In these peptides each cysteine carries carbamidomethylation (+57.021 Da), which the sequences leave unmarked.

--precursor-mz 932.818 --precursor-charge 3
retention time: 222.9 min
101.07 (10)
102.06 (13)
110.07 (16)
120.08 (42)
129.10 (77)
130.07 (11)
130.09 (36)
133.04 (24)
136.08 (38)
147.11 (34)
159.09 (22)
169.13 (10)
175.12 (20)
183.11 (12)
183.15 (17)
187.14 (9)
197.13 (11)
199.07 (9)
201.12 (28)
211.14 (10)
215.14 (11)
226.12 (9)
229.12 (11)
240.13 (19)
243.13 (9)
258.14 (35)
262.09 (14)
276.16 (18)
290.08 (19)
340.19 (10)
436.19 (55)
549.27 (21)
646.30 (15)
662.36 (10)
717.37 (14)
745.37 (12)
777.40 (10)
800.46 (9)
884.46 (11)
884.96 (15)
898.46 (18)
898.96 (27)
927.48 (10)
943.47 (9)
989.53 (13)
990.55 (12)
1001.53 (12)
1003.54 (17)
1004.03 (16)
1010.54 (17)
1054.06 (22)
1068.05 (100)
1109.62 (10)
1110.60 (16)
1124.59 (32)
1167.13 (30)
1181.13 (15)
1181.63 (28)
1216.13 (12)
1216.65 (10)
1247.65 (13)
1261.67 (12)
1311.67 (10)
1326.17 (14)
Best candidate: DLCTRVPTWGPLRGWPLELLCEK
Certainty: near certain, 99%
Modifications: only the fixed ones | Monoisotopic mass: 2795.4251 Da | Matched intensity: 62% | Protein: Interleukin enhancer-binding factor 3 (ILF3, Q12906) | Location: 235-257 | Order not shown by the fragments: D1-L2, C3-R5, P7-T8, W9-W15, P16-E18
Identified fragments:
101.07 (10) = unassigned
102.06 (13) = imm. E
110.07 (16) = unassigned
120.08 (42) = unassigned
129.10 (77) = y1-H2O
130.07 (11) = unassigned
130.09 (36) = y1-NH3
133.04 (24) = imm. C(cam)
136.08 (38) = unassigned
147.11 (34) = y1
159.09 (22) = imm. W
169.13 (10) = VP-CO internal
175.12 (20) = unassigned
183.11 (12) = unassigned
183.15 (17) = PL-CO internal
187.14 (9) = unassigned
197.13 (11) = VP internal
199.07 (9) = unassigned
201.12 (28) = a2
211.14 (10) = PL internal
215.14 (11) = LE-CO internal
226.12 (9) = unassigned
229.12 (11) = b2
240.13 (19) = unassigned
243.13 (9) = LE internal
258.14 (35) = y2-H2O
262.09 (14) = CT internal
276.16 (18) = y2
290.08 (19) = CE internal
340.19 (10) = PLE internal
436.19 (55) = y3
549.27 (21) = y4
646.30 (15) = b5
662.36 (10) = y5
717.37 (14) = unassigned
745.37 (12) = b6
777.40 (10) = unassigned
800.46 (9) = unassigned
884.46 (11) = unassigned
884.96 (15) = unassigned
898.46 (18) = b15 2+
898.96 (27) = b15 2+ M+1
927.48 (10) = y15 2+
943.47 (9) = b8
989.53 (13) = unassigned
990.55 (12) = unassigned
1001.53 (12) = y8
1003.54 (17) = unassigned
1004.03 (16) = unassigned
1010.54 (17) = unassigned
1054.06 (22) = unassigned
1068.05 (100) = b18 2+
1109.62 (10) = unassigned
1110.60 (16) = unassigned
1124.59 (32) = b19 2+
1167.13 (30) = unassigned
1181.13 (15) = b20 2+
1181.63 (28) = b20 2+ M+1
1216.13 (12) = unassigned
1216.65 (10) = unassigned
1247.65 (13) = unassigned
1261.67 (12) = unassigned
1311.67 (10) = unassigned
1326.17 (14) = unassigned

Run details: The sample is from Homo sapiens. Conditions of this sample: material: primary fibroblasts; treatment: untreated control; extract: nuclear protein fraction; method: LC-MS/MS Q Exactive, data-dependent, label-free. Digest: trypsin. Fragmentation technique: HCD.